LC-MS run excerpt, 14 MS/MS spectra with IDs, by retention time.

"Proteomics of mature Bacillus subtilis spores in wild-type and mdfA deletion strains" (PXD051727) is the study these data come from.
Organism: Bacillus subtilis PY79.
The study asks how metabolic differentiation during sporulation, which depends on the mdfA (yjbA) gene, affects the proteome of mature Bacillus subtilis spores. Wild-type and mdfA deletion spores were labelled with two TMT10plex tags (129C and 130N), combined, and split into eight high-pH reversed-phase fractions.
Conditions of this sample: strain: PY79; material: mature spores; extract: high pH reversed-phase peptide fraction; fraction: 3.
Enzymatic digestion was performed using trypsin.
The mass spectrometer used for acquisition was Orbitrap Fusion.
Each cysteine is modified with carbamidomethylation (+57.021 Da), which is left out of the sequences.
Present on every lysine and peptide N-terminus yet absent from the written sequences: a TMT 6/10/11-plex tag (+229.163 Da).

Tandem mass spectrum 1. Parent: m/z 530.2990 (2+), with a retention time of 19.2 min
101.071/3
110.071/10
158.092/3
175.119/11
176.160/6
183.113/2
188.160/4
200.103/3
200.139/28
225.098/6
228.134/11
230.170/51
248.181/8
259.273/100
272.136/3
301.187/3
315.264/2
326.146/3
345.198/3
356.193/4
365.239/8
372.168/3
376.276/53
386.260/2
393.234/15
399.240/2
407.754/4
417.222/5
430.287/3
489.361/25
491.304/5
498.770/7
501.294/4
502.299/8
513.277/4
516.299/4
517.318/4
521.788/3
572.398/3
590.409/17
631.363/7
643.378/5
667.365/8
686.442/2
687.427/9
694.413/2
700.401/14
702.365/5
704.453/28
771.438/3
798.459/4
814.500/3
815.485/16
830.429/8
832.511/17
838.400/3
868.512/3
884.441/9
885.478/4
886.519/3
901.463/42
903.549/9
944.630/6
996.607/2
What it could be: {"YHLGANR": "almost certain"}
Modifications: only the fixed ones
Calculated monoisotopic mass: 1058.5824 Da
Precursor mass error: +1.0 ppm
Order not shown by the fragments: H2-L3
Assignments:
110.071: imm(H)
158.092: y1-NH3
175.119: y1
230.170: cleaved tag
272.136: y2-NH3
365.239: a1
393.234: b1
417.222: y4
502.299: a2
513.277: y5-NH3
521.788: prec-NH3^2
643.378: b3
667.365: y6
700.401: b4
771.438: b5
885.478: b6

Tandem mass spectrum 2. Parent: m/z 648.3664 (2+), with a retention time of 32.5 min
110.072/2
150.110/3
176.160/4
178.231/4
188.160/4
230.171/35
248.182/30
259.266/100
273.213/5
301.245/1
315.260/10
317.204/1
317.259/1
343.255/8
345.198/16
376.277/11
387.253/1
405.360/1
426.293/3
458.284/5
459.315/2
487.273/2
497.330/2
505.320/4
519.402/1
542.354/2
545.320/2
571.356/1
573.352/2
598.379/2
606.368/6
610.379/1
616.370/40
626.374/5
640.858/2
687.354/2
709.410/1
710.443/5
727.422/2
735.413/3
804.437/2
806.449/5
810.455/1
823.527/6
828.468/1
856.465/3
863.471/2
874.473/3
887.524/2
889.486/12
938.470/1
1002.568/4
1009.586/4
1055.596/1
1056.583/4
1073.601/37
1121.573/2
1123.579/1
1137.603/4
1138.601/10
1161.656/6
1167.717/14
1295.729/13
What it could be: {"LM[+15.9949]AETEK": "highly likely"}
Modifications: oxidation on M2
Calculated monoisotopic mass: 1294.7208 Da
Precursor mass error: -2.0 ppm
Order not shown by the fragments: none
Assignments:
230.171: cleaved tag
315.260: a1
343.255: b1
376.277: y1
426.293: b2-CH4SO
497.330: b3-CH4SO
505.320: y2
606.368: y3
616.370: prec-CH4SO^2
626.374: b4-CH4SO
727.422: b5-CH4SO
735.413: y4
806.449: y5
856.465: b6-CH4SO
889.486: y6-CH4SO
1295.729: prec

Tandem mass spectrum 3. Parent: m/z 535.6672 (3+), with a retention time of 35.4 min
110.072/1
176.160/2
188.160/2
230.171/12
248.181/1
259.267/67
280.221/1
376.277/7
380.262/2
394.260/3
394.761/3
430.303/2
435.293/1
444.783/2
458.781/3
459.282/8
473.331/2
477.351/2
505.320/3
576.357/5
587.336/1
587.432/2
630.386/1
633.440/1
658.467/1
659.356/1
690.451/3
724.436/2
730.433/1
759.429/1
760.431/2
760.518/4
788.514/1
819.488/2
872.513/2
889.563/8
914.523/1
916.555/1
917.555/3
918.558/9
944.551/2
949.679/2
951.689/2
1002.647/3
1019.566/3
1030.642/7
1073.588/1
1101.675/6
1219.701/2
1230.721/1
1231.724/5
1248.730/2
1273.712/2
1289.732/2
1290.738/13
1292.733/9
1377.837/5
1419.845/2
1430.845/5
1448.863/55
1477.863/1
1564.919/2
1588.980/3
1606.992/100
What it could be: {"KAEELAEK": "highly likely"}
Modifications: only the fixed ones
Calculated monoisotopic mass: 1603.9754 Da
Precursor mass error: +2.7 ppm
Order not shown by the fragments: none
Assignments:
230.171: cleaved tag
376.277: y1
394.260: b3^2
458.781: b4^2
505.320: y2
576.357: y3
587.432: b1
658.467: b2
916.555: b4

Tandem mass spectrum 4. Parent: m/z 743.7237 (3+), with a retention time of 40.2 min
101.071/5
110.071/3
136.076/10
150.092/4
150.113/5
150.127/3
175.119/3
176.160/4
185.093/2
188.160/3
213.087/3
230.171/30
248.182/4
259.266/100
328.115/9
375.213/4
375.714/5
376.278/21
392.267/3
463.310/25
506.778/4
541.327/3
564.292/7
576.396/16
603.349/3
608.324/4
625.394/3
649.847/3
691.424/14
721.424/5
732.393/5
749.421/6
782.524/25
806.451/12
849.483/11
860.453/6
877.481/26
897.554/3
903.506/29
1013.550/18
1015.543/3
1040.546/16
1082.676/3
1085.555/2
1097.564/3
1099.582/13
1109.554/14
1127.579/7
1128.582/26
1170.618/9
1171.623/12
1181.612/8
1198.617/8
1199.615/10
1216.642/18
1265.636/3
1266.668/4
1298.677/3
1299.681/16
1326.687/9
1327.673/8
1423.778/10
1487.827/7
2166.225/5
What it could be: {"RAYEQYSAQPDDLSK": "almost certain"}
Modifications: only the fixed ones
Calculated monoisotopic mass: 2228.1479 Da
Precursor mass error: +0.6 ppm
Order not shown by the fragments: R1-E4
Assignments:
101.071: imm(Q)
136.076: imm(Y)
185.093: int(PD-CO)
213.087: int(PD)
230.171: cleaved tag
328.115: int(PDD)
375.213: b4^2
376.278: y1
463.310: y2
564.292: b7^2
576.396: y3
603.349: b3-NH3
691.424: y4
721.424: a4
732.393: b4-NH3
749.421: b4
806.451: y5
849.483: a5
860.453: b5-NH3
877.481: b5
903.506: y6
1013.550: y7-H2O
1040.546: b6
1099.582: a7
1109.554: b7-H2O
1127.579: b7
1170.618: a8
1171.623: y9-H2O
1198.617: b8
1199.615: b8 iso1
1298.677: a9
1326.687: b9

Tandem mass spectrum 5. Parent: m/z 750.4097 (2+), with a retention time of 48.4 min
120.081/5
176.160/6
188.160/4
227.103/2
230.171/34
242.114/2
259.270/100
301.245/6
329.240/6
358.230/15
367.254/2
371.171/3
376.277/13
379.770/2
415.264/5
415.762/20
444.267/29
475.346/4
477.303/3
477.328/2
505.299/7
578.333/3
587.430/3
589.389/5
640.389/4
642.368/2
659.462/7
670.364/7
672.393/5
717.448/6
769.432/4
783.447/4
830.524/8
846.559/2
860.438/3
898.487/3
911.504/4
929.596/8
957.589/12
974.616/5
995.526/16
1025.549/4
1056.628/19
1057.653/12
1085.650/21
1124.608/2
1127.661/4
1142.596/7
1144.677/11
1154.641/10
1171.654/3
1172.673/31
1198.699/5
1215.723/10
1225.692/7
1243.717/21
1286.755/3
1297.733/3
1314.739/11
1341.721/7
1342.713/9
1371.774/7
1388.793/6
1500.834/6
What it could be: {"QFPEEYTK": "highly likely"}
Modifications: only the fixed ones
Calculated monoisotopic mass: 1498.8073 Da
Precursor mass error: -1.7 ppm
Order not shown by the fragments: P3-E4
Assignments:
120.081: imm(F)
230.171: cleaved tag
358.230: b1
376.277: y1
477.303: a2
477.328: y2
505.299: b2
640.389: y3
769.432: y4
860.438: b5
995.526: y6
1142.596: y7

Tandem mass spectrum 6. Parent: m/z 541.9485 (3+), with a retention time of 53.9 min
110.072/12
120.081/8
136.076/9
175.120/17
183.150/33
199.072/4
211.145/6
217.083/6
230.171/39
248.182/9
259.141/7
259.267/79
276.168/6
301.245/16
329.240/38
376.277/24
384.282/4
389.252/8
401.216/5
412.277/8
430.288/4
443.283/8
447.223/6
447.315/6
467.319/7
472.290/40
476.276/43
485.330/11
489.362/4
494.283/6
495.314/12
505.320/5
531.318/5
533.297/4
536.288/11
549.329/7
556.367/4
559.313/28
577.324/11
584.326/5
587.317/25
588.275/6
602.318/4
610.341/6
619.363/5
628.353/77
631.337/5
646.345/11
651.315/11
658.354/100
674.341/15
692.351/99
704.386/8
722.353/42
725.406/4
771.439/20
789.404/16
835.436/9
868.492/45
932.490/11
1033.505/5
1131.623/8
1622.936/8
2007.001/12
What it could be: {"VM[+15.9949]TDPIADM[+15.9949]LTR": "almost certain"}
Modifications: oxidation on M2 and oxidation on M9
Calculated monoisotopic mass: 1622.8211 Da
Precursor mass error: +1.6 ppm
Order not shown by the fragments: none
Assignments:
175.120: y1
230.171: cleaved tag
259.141: y2-NH3
276.168: y2
301.245: a1
329.240: b1
389.252: y3
412.277: b2-CH4SO
472.290: y4-CH4SO
476.276: b2
536.288: y4
549.329: a3
559.313: b3-H2O
577.324: b3
587.317: y5-CH4SO
628.353: b4-CH4SO
651.315: y5
658.354: y6-CH4SO
674.341: b4-H2O
692.351: b4
722.353: y6
725.406: b5-CH4SO
771.439: y7-CH4SO
789.404: b5
835.436: y7
868.492: y8-CH4SO
932.490: y8

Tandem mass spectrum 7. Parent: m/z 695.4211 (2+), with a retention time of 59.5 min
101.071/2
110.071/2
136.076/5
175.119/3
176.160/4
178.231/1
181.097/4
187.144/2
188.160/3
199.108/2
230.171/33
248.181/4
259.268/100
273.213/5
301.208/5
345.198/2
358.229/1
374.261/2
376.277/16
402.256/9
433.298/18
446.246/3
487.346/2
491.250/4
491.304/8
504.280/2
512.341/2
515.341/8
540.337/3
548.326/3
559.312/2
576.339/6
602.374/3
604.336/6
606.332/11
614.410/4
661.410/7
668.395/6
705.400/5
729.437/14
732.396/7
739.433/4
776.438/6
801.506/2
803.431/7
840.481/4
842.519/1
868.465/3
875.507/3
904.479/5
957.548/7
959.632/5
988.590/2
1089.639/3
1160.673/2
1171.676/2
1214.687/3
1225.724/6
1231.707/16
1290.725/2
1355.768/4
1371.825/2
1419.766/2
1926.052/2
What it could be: {"ATLVDIDGK": "almost certain"}
Modifications: only the fixed ones
Calculated monoisotopic mass: 1388.8281 Da
Precursor mass error: -0.3 ppm
Order not shown by the fragments: none
Assignments:
230.171: cleaved tag
273.213: a1
301.208: b1
374.261: a2
376.277: y1
402.256: b2
433.298: y2
487.346: a3
515.341: b3
548.326: y3
614.410: b4
661.410: y4
729.437: b5
776.438: y5
842.519: b6
875.507: y6
957.548: b7
988.590: y7
1089.639: y8

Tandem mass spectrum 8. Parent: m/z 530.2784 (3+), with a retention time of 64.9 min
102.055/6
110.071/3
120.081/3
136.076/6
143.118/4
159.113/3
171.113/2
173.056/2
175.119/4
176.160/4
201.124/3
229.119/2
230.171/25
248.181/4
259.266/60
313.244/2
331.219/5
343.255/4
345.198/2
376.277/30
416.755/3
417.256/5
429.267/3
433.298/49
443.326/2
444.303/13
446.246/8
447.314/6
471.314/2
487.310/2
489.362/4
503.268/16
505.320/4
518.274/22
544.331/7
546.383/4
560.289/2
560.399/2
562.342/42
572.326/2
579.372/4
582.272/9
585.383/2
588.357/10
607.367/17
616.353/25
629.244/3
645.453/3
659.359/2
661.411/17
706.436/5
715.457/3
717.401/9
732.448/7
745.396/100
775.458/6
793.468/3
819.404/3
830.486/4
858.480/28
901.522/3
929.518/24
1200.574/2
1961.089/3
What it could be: {"TLYVSVDPYM[+15.9949]R": "highly likely"}
Modifications: oxidation on M10
Calculated monoisotopic mass: 1587.8170 Da
Precursor mass error: -2.3 ppm
Order not shown by the fragments: V6-D7, P8-M10
Assignments:
136.076: imm(Y)
175.119: y1
230.171: cleaved tag
331.219: b1
444.303: b2
518.274: y4-CH4SO
579.372: a3
582.272: y4
607.367: b3
706.436: b4
775.458: b5-H2O
793.468: b5
819.404: y7-CH4SO
Probable second peptide in the scan: TDGIELAVEGK [z=3] - y1 376.277, y2 433.298, b2 446.246, b3 503.268, y3 562.342, b4 616.353, y4 661.411, y5 732.448, b5 745.396, b6 858.480, b7 929.518

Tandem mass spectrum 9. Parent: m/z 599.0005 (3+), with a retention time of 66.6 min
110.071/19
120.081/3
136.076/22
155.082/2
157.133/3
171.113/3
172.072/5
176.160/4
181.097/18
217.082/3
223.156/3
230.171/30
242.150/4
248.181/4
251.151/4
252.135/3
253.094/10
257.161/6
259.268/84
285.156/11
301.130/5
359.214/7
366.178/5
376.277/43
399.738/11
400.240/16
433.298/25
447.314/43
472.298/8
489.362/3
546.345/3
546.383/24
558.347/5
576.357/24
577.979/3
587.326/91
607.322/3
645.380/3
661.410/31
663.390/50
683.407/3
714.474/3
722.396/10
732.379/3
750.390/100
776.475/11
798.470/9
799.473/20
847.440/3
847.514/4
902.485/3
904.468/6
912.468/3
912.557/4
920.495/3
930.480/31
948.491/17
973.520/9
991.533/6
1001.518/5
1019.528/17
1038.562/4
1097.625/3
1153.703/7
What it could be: {"ELDYPTALSEAK": "almost certain"}
Modifications: only the fixed ones
Calculated monoisotopic mass: 1793.9817 Da
Precursor mass error: -1.1 ppm
Order not shown by the fragments: none
Assignments:
136.076: imm(Y)
217.082: int(SE)
230.171: cleaved tag
359.214: b1
376.277: y1
447.314: y2
472.298: b2
558.347: y3-H2O
576.357: y3
587.326: b3
645.380: y4-H2O
663.390: y4
722.396: a4
732.379: b4-H2O
750.390: b4
776.475: y5
847.440: b5
847.514: y6
920.495: a6
930.480: b6-H2O
948.491: b6
991.533: a7
1001.518: b7-H2O
1019.528: b7

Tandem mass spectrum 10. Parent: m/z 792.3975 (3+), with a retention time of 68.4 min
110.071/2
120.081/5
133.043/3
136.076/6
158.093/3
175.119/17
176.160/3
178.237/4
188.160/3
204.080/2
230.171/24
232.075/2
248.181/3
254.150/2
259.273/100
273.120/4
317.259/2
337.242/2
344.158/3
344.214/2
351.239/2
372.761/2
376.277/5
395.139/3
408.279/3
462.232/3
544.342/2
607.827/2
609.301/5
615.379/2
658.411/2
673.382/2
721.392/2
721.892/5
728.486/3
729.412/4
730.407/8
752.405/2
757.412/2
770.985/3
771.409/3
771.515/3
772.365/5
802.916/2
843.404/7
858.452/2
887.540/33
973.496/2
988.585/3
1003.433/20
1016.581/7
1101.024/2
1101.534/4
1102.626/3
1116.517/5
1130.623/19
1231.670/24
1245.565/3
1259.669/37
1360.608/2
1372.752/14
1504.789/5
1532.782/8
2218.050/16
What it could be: {"NKADENEICAYFTADR": "almost certain"}
Modifications: only the fixed ones
Calculated monoisotopic mass: 2374.1629 Da
Precursor mass error: +3.3 ppm
Order not shown by the fragments: A3-D4, T13-D15
Assignments:
120.081: imm(F)
133.043: imm(C(cam))
136.076: imm(Y)
158.093: y1-NH3
175.119: y1
204.080: int(CA-CO)
230.171: cleaved tag
232.075: int(CA)
273.120: y2-NH3
344.158: y3-NH3
344.214: b1
351.239: b2^2
395.139: int(CAY)
462.232: y4
609.301: y5
772.365: y6
843.404: y7
887.540: b4
988.585: a5
1003.433: y8
1016.581: b5
1102.626: a6
1116.517: y9
1130.623: b6
1231.670: a7
1245.565: y10
1259.669: b7
1372.752: b8
1504.789: a9
1532.782: b9

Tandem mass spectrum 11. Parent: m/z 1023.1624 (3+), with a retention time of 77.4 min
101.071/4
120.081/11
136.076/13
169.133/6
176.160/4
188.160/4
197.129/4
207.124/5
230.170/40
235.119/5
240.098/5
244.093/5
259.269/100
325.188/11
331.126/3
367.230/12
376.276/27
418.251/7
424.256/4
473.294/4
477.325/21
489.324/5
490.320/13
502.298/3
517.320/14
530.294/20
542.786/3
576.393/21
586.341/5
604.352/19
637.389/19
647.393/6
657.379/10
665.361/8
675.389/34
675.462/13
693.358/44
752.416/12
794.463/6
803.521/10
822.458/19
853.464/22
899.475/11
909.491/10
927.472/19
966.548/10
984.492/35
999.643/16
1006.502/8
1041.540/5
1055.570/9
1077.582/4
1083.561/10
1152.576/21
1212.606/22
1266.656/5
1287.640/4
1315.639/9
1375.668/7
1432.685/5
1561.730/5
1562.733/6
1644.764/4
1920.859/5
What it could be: {"STVSAFSDQYQQETGDQLTDFNK": "highly likely"}
Modifications: only the fixed ones
Calculated monoisotopic mass: 3066.4824 Da
Precursor mass error: -5.5 ppm
Order not shown by the fragments: S1-T2, D8-Q9, Q11-T14, G15-Q17
Assignments:
101.071: imm(Q)
120.081: imm(F)
136.076: imm(Y)
230.170: cleaved tag
331.126: int(SDQ)
376.276: y1
418.251: b2
473.294: y2-NH3
489.324: a3
490.320: y2
517.320: b3
586.341: b4-H2O
604.352: b4
637.389: y3
647.393: a5
657.379: b5-H2O
675.389: b5
752.416: y4
794.463: a6
822.458: b6
853.464: y5
909.491: b7
966.548: y6
1006.502: b8-H2O
1077.582: y7-NH3
1152.576: b9
1266.656: y9
1287.640: a10
1315.639: b10

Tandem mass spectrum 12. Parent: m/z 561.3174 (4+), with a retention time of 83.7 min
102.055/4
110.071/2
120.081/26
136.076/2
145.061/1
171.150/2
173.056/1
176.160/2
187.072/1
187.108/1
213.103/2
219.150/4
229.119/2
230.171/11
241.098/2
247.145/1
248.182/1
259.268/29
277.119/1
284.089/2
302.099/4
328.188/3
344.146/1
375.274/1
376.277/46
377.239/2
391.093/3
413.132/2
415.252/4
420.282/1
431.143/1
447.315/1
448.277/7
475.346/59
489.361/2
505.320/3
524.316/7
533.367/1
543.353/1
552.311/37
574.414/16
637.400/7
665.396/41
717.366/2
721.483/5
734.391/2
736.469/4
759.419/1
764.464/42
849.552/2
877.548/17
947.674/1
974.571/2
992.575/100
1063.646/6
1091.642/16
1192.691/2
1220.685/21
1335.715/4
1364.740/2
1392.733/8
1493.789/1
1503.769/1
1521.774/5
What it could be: {"GQHIVLDVEDGEFVVK": "almost certain"}
Modifications: only the fixed ones
Calculated monoisotopic mass: 2241.2411 Da
Precursor mass error: -0.3 ppm
Order not shown by the fragments: G1-Q2
Assignments:
102.055: imm(E)
110.071: imm(H)
120.081: imm(F)
145.061: int(DG-CO)
173.056: int(DG)
187.072: int(GE)
219.150: int(FV-CO)
229.119: int(LD)
230.171: cleaved tag
247.145: int(FV)
277.119: int(EF)
284.089: int(EDG-H2O)
302.099: int(EDG)
328.188: int(VLD)
344.146: int(DVE)
376.277: y1
415.252: b2
431.143: int(EDGE)
475.346: y2
524.316: a3
552.311: b3
574.414: y3
637.400: a4
665.396: b4
721.483: y4
736.469: a5
764.464: b5
849.552: a6
877.548: b6
974.571: b7-H2O
992.575: b7
1063.646: a8
1091.642: b8
1192.691: a9
1220.685: b9
1335.715: b10
1364.740: a11
1392.733: b11
1493.789: a12
1503.769: b12-H2O
1521.774: b12

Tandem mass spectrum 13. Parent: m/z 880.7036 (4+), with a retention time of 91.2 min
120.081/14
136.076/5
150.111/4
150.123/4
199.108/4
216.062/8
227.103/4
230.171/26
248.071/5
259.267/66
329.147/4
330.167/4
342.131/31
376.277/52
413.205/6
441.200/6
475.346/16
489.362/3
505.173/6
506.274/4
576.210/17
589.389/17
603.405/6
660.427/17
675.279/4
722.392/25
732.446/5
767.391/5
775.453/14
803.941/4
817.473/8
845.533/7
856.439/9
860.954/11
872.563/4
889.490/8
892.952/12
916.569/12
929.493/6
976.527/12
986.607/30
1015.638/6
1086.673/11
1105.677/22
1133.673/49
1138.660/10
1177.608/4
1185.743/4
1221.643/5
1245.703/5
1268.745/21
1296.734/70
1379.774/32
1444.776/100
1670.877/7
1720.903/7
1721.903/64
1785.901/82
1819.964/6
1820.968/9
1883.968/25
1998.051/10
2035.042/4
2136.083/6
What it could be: {"EKGVNFYM[+15.9949]PEDVLVADDFSNDANVK": "almost certain"}
Modifications: oxidation on M8
Calculated monoisotopic mass: 3518.7848 Da
Precursor mass error: +0.1 ppm
Order not shown by the fragments: E1-V4, P9-D11, L13-F18
Assignments:
120.081: imm(F)
136.076: imm(Y)
230.171: cleaved tag
342.131: int(PED)
376.277: y1
441.200: int(PEDV)
475.346: y2
589.389: y3
660.427: y4
722.392: b8^2
775.453: y5
872.563: b4
889.490: y6
892.952: b11^2
976.527: y7
986.607: b5
1105.677: a6
1133.673: b6
1268.745: a7
1296.734: b7
1379.774: b8-CH4SO
1720.903: b11-CH4SO
1819.964: b12-CH4SO
1820.968: b12-CH4SO iso1
1883.968: b12

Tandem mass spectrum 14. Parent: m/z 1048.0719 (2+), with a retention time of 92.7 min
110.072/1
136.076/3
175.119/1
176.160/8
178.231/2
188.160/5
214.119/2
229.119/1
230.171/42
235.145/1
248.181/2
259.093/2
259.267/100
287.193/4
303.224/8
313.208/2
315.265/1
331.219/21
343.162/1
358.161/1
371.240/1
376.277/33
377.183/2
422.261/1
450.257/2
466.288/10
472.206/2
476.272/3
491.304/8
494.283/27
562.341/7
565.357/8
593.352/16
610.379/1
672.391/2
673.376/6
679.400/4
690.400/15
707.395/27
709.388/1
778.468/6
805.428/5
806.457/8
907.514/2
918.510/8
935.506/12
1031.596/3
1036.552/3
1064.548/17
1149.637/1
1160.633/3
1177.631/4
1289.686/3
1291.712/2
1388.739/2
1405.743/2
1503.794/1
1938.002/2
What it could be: {"TYVNVEEILDQADK": "almost certain"}
Modifications: only the fixed ones
Calculated monoisotopic mass: 2094.1250 Da
Precursor mass error: +2.0 ppm
Order not shown by the fragments: none
Assignments:
136.076: imm(Y)
214.119: int(VN)
229.119: int(VE)
230.171: cleaved tag
259.093: int(EE)
303.224: a1
331.219: b1
343.162: int(NVE)
358.161: int(VEE)
376.277: y1
377.183: int(YVN)
466.288: a2
472.206: int(NVEE)
476.272: b2-H2O
491.304: y2
494.283: b2
562.341: y3
565.357: a3
593.352: b3
672.391: y4-H2O
673.376: y4-NH3
679.400: a4
690.400: y4
707.395: b4
778.468: a5
805.428: y5
806.457: b5
907.514: a6
918.510: y6
935.506: b6
1031.596: y7
1036.552: a7
1064.548: b7
1149.637: a8
1160.633: y8
1177.631: b8
1289.686: y9
1388.739: y10
1405.743: b10